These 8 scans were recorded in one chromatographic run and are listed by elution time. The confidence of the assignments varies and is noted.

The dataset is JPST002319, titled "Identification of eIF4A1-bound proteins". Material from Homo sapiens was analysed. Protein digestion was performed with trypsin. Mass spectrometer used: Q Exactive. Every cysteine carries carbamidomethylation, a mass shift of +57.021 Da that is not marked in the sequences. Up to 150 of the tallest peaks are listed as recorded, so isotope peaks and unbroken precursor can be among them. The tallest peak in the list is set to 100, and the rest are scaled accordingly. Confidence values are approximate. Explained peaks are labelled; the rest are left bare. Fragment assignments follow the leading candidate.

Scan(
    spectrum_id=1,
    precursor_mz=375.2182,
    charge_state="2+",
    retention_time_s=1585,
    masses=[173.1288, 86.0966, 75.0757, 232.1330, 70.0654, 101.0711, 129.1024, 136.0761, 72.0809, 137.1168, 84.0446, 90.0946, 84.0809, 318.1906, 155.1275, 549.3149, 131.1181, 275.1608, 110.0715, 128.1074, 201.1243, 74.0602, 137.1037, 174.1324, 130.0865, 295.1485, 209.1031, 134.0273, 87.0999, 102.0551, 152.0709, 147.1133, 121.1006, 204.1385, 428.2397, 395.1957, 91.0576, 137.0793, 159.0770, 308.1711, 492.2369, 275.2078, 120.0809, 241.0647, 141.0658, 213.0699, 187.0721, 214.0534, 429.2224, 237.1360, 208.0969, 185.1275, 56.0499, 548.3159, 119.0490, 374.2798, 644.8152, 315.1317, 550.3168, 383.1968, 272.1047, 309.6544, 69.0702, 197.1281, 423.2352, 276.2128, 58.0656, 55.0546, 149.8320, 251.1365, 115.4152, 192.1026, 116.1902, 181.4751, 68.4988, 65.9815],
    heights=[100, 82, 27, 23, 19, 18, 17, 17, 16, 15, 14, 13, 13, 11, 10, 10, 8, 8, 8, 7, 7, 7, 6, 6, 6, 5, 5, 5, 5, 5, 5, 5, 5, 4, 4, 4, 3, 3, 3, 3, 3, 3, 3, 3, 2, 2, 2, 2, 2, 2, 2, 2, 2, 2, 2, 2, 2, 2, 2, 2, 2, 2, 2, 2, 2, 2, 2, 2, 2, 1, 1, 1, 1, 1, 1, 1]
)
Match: no confident match
Precursor neutral mass: 748.422 Da

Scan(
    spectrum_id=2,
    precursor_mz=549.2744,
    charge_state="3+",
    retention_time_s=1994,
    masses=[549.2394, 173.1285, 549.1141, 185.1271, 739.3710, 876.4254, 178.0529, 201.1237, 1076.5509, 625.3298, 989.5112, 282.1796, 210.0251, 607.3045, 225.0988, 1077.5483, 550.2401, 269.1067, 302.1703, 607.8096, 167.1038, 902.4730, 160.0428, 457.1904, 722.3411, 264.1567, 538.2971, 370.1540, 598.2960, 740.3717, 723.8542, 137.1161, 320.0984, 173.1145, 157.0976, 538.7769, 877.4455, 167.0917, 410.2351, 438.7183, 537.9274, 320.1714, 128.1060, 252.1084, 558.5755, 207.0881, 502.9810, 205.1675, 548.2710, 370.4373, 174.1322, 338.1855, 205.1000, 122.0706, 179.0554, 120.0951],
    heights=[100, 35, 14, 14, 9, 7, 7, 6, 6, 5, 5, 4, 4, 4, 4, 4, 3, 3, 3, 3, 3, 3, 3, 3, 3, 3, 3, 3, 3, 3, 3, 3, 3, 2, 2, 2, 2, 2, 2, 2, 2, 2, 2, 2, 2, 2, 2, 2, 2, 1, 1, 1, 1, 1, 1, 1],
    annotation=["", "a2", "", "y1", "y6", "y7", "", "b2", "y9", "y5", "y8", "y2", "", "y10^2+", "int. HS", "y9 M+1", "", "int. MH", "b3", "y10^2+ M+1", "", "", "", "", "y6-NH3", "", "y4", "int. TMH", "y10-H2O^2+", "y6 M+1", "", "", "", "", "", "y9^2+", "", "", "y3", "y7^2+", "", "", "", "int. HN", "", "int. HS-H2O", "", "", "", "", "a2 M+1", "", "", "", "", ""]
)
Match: SLTMHSIHNSQQPR(+10) (99%)
Modified residues: a heavy SILAC label on R14
Share of listed intensity explained: 43%
Precursor neutral mass: 1644.801 Da

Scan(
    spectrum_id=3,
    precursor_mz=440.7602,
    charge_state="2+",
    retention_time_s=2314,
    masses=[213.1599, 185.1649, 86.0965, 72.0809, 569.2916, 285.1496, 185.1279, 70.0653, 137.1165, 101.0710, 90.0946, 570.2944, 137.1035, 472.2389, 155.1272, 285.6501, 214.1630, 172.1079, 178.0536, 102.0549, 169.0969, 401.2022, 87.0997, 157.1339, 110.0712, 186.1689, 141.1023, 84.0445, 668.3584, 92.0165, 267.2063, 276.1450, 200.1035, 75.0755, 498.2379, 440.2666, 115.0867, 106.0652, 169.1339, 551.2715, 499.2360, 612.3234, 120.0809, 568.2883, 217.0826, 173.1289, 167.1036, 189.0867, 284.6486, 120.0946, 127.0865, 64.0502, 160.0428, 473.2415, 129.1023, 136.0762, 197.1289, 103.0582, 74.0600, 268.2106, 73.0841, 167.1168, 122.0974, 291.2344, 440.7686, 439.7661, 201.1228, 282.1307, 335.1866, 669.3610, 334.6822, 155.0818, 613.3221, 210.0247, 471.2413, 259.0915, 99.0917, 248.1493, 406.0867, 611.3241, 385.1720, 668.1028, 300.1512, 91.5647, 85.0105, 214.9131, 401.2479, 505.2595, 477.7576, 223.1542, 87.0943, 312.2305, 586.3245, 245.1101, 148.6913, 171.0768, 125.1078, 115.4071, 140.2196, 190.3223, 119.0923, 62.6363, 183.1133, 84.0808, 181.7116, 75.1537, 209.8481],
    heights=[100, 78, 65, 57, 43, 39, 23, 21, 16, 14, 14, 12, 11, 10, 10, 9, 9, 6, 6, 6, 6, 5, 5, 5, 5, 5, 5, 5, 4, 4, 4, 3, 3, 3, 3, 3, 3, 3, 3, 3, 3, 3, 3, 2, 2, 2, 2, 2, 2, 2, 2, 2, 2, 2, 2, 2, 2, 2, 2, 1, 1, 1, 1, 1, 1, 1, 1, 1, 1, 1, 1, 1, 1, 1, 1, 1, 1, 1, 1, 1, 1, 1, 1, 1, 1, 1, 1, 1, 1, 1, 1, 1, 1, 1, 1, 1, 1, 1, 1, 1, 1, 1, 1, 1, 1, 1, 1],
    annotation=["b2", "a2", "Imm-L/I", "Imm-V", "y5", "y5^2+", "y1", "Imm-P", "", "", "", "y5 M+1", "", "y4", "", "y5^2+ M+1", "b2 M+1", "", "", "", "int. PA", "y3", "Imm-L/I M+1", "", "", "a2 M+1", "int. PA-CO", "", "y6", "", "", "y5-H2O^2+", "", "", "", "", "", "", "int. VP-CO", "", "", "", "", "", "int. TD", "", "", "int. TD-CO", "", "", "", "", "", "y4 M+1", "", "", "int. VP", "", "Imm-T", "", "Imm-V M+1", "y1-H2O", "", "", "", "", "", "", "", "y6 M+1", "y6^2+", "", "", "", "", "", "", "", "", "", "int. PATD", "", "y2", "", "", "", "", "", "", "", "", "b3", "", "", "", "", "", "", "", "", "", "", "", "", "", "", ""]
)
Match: VLVPATDR(+10) (99%)
Modified residues: a heavy SILAC label on R8
Share of listed intensity explained: 72%
Precursor neutral mass: 879.506 Da

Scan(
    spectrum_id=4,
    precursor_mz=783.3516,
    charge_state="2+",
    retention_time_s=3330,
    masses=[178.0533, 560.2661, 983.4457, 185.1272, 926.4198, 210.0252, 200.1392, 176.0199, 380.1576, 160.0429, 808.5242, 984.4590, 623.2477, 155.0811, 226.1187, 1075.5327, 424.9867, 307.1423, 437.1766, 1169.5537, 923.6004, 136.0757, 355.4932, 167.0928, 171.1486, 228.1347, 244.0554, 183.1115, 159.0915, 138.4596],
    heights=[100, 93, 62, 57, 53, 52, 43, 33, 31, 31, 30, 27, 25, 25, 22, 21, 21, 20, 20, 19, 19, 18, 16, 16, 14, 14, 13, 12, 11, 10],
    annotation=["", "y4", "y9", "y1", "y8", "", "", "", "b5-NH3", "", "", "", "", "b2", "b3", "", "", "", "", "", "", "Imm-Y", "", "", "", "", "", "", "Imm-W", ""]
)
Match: GPAGNWGPPGDYPDR(+10) (85%)
Modified residues: a heavy SILAC label on R15
Share of listed intensity explained: 40%
Precursor neutral mass: 1564.689 Da

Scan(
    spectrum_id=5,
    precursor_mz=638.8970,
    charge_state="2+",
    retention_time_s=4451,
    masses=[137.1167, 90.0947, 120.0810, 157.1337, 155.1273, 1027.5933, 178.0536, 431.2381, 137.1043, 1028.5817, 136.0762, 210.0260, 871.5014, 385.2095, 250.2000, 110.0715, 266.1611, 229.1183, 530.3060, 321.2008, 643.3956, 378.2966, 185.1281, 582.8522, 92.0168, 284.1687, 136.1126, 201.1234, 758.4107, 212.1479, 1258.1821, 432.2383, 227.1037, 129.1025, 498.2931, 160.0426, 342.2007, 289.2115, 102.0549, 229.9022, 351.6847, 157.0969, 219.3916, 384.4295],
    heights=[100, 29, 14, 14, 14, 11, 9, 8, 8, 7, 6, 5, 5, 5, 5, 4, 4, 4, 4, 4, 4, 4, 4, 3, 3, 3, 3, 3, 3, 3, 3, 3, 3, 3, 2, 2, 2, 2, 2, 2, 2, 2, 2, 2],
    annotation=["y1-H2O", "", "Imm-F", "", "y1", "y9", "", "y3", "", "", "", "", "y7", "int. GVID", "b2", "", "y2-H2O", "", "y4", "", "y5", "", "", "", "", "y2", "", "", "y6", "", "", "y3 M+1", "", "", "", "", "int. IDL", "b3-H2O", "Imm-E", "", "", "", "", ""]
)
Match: LK(+8)GVIDLVFEK(+8) (99%)
Modified residues: a heavy SILAC label on K2 and a heavy SILAC label on K11
Share of listed intensity explained: 58%
Precursor neutral mass: 1275.779 Da

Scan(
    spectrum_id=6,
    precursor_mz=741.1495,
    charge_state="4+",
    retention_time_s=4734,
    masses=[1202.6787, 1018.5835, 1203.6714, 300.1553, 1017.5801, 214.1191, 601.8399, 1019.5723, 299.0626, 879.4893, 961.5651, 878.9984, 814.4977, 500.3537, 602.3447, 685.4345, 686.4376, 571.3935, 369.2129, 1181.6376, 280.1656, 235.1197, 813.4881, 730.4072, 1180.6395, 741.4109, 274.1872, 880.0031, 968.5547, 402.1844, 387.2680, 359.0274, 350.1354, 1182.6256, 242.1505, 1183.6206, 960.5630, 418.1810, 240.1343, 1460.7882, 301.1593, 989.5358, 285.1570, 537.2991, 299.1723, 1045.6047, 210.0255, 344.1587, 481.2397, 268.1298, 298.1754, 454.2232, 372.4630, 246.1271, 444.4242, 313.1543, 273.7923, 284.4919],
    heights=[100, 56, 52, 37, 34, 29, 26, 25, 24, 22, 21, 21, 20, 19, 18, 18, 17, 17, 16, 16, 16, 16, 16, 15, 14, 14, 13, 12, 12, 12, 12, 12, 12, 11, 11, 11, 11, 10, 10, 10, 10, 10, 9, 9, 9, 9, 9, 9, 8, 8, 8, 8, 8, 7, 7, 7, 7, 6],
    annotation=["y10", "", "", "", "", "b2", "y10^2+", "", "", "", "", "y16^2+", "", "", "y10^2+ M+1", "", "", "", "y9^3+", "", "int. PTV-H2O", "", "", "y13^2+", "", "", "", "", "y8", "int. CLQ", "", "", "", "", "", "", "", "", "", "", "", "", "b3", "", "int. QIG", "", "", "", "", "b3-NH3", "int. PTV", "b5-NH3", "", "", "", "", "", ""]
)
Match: NVASVCLQIGYPTVASVPHSIINGYK(+8)R(+10) (90%)
Modified residues: a heavy SILAC label on K26 and a heavy SILAC label on R27
Share of listed intensity explained: 31%
Precursor neutral mass: 2960.569 Da

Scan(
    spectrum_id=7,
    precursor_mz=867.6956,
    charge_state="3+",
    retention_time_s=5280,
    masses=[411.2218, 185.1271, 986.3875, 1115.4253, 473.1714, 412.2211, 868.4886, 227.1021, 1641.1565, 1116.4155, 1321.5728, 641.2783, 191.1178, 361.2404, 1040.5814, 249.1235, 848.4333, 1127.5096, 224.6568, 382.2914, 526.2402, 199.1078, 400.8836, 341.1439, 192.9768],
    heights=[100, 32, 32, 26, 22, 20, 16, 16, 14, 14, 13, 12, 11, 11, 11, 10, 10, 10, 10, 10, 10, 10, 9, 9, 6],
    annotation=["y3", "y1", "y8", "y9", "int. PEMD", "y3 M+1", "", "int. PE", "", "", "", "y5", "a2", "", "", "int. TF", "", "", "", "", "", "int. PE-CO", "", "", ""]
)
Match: FAPEMDDYVGTFLEGCQDDPER(+10) (90%)
Modified residues: a heavy SILAC label on R22
Share of listed intensity explained: 65%
Precursor neutral mass: 2600.065 Da

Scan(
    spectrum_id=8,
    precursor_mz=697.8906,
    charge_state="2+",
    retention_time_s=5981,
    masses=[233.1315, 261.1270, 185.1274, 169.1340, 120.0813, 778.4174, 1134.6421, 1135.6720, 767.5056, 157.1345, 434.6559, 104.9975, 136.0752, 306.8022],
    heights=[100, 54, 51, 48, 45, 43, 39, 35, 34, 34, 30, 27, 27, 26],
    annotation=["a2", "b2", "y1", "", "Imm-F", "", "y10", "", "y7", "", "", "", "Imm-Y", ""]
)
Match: M(ox)LGYFSLVGLLR(+10) (60%)
Precursor neutral mass: 1393.767 Da